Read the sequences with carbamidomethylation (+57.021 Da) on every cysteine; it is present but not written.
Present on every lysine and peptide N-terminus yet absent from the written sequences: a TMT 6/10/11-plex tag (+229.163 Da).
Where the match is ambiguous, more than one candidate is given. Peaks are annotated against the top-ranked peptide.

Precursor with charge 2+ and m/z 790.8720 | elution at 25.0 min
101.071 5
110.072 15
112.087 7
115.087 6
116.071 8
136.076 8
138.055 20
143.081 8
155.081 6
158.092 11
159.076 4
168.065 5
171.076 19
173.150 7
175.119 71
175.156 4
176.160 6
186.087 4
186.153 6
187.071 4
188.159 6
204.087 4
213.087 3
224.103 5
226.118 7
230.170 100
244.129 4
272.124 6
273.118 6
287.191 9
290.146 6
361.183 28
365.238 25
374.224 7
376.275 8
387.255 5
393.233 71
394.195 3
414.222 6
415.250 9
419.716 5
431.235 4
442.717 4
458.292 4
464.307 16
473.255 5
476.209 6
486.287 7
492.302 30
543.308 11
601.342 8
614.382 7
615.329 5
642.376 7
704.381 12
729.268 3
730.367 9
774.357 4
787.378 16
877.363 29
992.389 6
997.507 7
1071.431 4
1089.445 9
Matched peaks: imm. Q = 101.071 | imm. R-NH3 = 112.087 | imm. Y = 136.076 | y1-NH3 = 158.092 | int DA-CO = 159.076 | y1 = 175.119 | int GQ = 186.087 | int DA = 187.071 | int PN[+0.9840] = 213.087 | whole tag = 230.170 | y2-NH3 = 273.118 | y2 = 290.146 | y3 = 361.183 | a1 = 365.238 | b1 = 393.233 | a2 = 464.307 | y4 = 476.209 | b2 = 492.302 | b4 = 704.381 | y8 = 877.363 | y9 = 992.389 | y10-H2O = 1071.431 | y10 = 1089.445
Leading candidate: YVPN[+0.9840]SGQEDADR
Confidence: secure, 99%
Mods: deamidation on N4
Theoretical neutral mass: 1579.7317 Da
Error: -1.4 ppm
Intensity explained: 61%
Cleavages seen: 8 of 11
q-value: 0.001
From protein: Thrombospondin-4 (THBS4, P35443)
Location: 489-500
Protein's organism: Homo sapiens
Order not fixed by the main ion series: S5-E8

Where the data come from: Material from Homo sapiens was analysed. Experimental condition: run type: fraction series; material: corneal stroma tissue (surgical lenticule); clinical group: myopia; tmt channels: low myopia (3 pools) and high myopia (3 pools); fraction: fraction 2. The proteins had been digested by trypsin. The fragmentation method was HCD, and the measurements were made on Q Exactive.